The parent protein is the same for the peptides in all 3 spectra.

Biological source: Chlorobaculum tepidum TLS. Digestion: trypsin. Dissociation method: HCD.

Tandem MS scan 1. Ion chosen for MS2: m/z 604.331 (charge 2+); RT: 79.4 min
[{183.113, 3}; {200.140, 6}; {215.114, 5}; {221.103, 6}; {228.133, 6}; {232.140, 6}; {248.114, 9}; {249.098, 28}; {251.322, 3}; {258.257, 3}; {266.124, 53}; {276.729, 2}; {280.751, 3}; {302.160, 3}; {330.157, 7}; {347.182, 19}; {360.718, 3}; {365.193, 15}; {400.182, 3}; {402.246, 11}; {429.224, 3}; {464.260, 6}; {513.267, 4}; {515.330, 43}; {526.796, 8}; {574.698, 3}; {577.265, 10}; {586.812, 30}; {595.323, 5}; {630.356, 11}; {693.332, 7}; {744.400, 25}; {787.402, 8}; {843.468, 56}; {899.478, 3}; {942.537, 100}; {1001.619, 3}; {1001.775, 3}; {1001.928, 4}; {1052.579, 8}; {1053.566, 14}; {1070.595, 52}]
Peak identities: {"942.537": "y9", "843.468": "y8", "266.124": "b2", "1070.595": "y10", "515.330": "y5", "249.098": "b2-NH3", "744.400": "y7", "347.182": "b3-H2O", "365.193": "b3", "1053.566": "y10-NH3", "402.246": "y4", "630.356": "y6", "248.114": "b2-H2O", "526.796": "y10-H2O(2+)", "1052.579": "y10-H2O", "693.332": "b6", "228.133": "internal QV", "232.140": "y2", "200.140": "internal QV-CO", "464.260": "b4", "215.114": "y2-NH3", "595.323": "parent-H2O(2+)", "400.182": "internal NDLG"}
Likeliest peptide: HQVVNDLGIGR (0.99)

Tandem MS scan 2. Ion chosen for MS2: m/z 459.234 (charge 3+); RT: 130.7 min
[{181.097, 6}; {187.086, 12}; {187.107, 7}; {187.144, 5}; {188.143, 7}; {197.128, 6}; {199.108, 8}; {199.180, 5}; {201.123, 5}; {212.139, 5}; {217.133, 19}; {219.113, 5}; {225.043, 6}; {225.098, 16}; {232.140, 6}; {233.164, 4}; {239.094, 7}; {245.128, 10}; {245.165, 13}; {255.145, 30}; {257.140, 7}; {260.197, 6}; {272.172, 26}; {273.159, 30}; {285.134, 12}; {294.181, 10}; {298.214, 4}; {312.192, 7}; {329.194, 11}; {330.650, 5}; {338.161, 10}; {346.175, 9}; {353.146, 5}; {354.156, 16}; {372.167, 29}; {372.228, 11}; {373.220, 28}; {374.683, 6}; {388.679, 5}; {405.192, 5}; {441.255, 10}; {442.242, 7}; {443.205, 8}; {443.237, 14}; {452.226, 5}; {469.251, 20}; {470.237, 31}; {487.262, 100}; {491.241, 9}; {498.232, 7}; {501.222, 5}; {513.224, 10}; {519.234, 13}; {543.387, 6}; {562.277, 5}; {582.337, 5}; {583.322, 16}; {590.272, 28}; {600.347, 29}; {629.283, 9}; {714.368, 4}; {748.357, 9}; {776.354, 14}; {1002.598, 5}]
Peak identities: {"487.262": "y4", "470.237": "y4-NH3", "255.145": "y2-NH3", "372.167": "b3", "600.347": "y5", "590.272": "b5", "373.220": "y3", "272.172": "y2", "469.251": "y4-H2O", "225.098": "internal SH", "583.322": "y5-NH3", "354.156": "b3-H2O", "776.354": "b6", "519.234": "b4", "285.134": "internal HF", "491.241": "a4", "748.357": "a6", "199.108": "internal TP", "443.205": "internal SHFA", "257.140": "internal HF-CO", "181.097": "internal TP-H2O", "582.337": "y5-H2O", "405.192": "internal FAW", "219.113": "internal FA", "562.277": "a5", "388.679": "b6(2+)", "501.222": "b4-H2O"}
Likeliest peptide: FSHFAWLNTPR (0.99)

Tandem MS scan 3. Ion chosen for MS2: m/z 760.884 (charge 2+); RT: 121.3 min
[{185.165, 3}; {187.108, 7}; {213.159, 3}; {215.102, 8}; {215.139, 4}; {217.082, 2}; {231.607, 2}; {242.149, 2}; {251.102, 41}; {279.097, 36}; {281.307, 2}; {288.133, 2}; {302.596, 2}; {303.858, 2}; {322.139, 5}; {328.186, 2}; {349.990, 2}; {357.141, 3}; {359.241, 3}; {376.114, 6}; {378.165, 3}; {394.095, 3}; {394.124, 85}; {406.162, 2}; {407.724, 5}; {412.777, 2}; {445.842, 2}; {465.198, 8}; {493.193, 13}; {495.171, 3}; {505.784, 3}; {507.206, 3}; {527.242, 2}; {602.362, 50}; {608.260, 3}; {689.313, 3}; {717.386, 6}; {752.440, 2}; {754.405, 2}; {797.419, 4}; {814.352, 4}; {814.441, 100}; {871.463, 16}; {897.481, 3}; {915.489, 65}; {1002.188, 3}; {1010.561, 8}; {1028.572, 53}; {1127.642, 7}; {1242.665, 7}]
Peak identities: {"814.441": "y8", "394.124": "b3", "915.489": "y9", "1028.572": "y10", "602.362": "y6", "251.102": "a2", "279.097": "b2", "493.193": "b4", "465.198": "a4", "215.102": "internal DV", "1010.561": "y10-H2O", "1127.642": "y11", "1242.665": "y12", "187.108": "internal SV", "717.386": "y7", "376.114": "b3-H2O", "407.724": "y8(2+)", "797.419": "y8-NH3", "215.139": "internal LT", "359.241": "y3", "897.481": "y9-H2O", "378.165": "internal YDV", "357.141": "internal PDGS", "213.159": "internal VL", "505.784": "y10-H2O(2+)", "689.313": "b6-H2O", "185.165": "internal VL-CO", "328.186": "internal DVL", "527.242": "internal PDGSVA"}
Likeliest peptide: DYDVLTPDGSVALR (0.99)

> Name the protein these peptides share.
Thioredoxin peroxidase (CT1492, Q8KCD0).

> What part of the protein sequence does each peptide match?
FSHFAWLNTPR (80-90), DYDVLTPDGSVALR (113-126), HQVVNDLGIGR (139-149).

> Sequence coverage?
36 of 195 residues, which is 18%.